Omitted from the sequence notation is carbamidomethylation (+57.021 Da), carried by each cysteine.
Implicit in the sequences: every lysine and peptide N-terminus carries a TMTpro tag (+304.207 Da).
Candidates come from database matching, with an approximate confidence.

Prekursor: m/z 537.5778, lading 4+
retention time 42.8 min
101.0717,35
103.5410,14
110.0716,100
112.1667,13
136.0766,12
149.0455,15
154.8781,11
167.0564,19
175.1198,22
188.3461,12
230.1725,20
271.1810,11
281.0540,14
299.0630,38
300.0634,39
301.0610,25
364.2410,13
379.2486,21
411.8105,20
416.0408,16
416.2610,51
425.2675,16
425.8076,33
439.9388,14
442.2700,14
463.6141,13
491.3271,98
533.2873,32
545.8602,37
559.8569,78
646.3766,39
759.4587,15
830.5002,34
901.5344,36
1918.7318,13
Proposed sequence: KLMHQAALLGGMIR (confidence 0.99)
Modifications: only the fixed ones
Calculated mass: 2146.2728 Da
Cleavages seen: 9 of 13
Protein match: Thioredoxin reductase 2, mitochondrial (Txnrd2, Q9JLT4)
Protein's organism: Mus musculus
Stretches of unproven order: K1-L2, G10-I13
Fragment ions: 101.0717 -> imm. Q, 110.0716 -> imm. H, 175.1198 -> y1, 271.1810 -> y2-NH3, 416.2610 -> b5^3+, 425.8076 -> b2^2+, 439.9388 -> b6^3+, 463.6141 -> b7^3+, 491.3271 -> b3^2+, 533.2873 -> y5, 559.8569 -> b4^2+, 646.3766 -> y6, 759.4587 -> y7, 830.5002 -> y8, 901.5344 -> y9

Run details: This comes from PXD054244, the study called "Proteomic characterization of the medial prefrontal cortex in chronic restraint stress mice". The sample was sourced from Mus musculus. Conditions of this sample: material: medial prefrontal cortex. Digestion was done with trypsin. Which instrument? Orbitrap Fusion Lumos.